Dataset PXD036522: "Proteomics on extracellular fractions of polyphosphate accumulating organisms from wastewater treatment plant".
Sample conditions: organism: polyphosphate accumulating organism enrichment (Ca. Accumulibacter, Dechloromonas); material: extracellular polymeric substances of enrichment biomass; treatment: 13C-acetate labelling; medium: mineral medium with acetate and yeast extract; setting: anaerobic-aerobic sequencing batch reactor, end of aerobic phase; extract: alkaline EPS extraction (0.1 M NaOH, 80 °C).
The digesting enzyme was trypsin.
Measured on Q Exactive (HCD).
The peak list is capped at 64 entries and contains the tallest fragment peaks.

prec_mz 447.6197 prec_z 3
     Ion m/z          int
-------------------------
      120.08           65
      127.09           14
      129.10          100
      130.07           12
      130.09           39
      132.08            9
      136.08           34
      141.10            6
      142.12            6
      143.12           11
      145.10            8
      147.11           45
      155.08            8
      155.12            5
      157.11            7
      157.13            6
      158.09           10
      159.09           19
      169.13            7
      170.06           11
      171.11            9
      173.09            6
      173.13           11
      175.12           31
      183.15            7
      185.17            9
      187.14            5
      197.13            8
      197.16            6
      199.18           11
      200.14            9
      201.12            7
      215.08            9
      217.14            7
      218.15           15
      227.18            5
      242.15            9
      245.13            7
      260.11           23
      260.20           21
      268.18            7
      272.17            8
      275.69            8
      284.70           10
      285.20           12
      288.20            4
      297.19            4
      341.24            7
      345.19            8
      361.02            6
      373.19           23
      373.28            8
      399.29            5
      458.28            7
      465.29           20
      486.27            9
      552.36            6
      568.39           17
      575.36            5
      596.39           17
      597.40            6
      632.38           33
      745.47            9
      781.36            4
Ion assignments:
147.11,y1 +K
260.20,y2 +L
373.28,y3 +L
187.14,y3^2+
575.36,y5 +AM
632.38,y6 +G
745.47,y7 +I
285.20,b2 +RK
596.39,b5 +PTL
129.10,y1-18
130.09,y1-17
268.18,b2-17
465.29,b4-18
568.39,a5
242.15,IGA internal
260.11,GAM internal
373.19,IGAM internal
Candidate sequences:
- RKPTLIGAMLLK - 99%
Modified residues: none
Chemical formula: C61H113N17O14S
Precursor mass error: -0.1 ppm
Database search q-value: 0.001
Residues whose order the peaks leave open: R1-K2, P3-L5, A8-M9